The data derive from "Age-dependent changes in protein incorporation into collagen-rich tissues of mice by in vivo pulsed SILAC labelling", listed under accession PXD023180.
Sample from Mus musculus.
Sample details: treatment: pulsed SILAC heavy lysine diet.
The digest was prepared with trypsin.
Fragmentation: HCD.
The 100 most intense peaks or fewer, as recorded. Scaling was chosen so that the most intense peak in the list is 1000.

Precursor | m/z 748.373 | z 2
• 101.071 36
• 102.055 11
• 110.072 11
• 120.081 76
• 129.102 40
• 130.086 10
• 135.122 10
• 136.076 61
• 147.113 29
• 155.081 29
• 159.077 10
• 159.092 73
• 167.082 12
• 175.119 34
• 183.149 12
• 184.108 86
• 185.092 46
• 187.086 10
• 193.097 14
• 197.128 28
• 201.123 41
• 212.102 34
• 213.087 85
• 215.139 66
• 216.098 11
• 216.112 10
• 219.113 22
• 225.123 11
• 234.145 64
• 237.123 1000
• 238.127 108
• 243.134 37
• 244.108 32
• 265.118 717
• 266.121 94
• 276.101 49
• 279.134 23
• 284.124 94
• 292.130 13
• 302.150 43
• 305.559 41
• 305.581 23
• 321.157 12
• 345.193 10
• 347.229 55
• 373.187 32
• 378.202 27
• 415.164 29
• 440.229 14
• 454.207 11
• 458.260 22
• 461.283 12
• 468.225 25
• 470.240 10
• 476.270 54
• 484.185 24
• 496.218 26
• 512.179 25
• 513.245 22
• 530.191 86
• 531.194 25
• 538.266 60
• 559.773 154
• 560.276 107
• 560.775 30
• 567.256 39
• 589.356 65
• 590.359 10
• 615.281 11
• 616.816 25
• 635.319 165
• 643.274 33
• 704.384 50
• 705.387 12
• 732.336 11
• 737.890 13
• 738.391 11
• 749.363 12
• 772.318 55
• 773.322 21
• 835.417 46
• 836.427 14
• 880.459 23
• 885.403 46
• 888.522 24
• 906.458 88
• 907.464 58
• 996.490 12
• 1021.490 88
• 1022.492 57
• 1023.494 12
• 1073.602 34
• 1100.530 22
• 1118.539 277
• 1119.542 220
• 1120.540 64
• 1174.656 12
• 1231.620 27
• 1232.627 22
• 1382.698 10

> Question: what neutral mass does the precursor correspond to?
It is 1494.731 Da, since (m/z − 1.00728) × 2 gives that value.

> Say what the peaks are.
237.12: a2, 265.12: b2, 1118.54: y10, 1119.54: y10 isotope, 559.77: y10++, 238.13: a2 isotope, 560.28: y10++ isotope, 266.12: b2 isotope, 284.12: internal PDA, 1021.49: y9, 906.46: y8, 530.19: internal PDAMD, 213.09: internal PD, 215.14: internal LE-CO, 589.36: y5, 234.15: y2, 1120.54: y10 2nd isotope, 136.08: imm(Y), 907.46: y8 isotope, 1022.49: y9 isotope, 347.23: y3, 476.27: y4, 704.38: y6, 835.42: y7, 185.09: internal PD-CO, 201.12: internal LS, 129.10: y1-H2O, 243.13: internal LE, 643.27: internal PDAMDL, 560.78: y10++ 2nd isotope, 147.11: y1, 415.16: internal PDAM, 1231.62: y11, 378.20: b3, 531.19: internal PDAMD isotope, 458.26: y4-H2O, 1100.53: y10-H2O, 1232.63: y11 isotope, 836.43: y7 isotope, 1023.49: y9 2nd isotope, 705.39: y6 isotope, 225.12: internal LE-H2O, 102.06: imm(E), 130.09: y1-NH3, 590.36: y5 isotope

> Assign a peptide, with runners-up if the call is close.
{"TYLPDAMDLELSK": "very high"}

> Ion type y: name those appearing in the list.
y1, y2, y3, y4, y5, y6, y7, y8, y9, y10 and y11.

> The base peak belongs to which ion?
m/z 237.123 is due to a2, that is, the first 2 residues (TY), charge 1+, minus CO.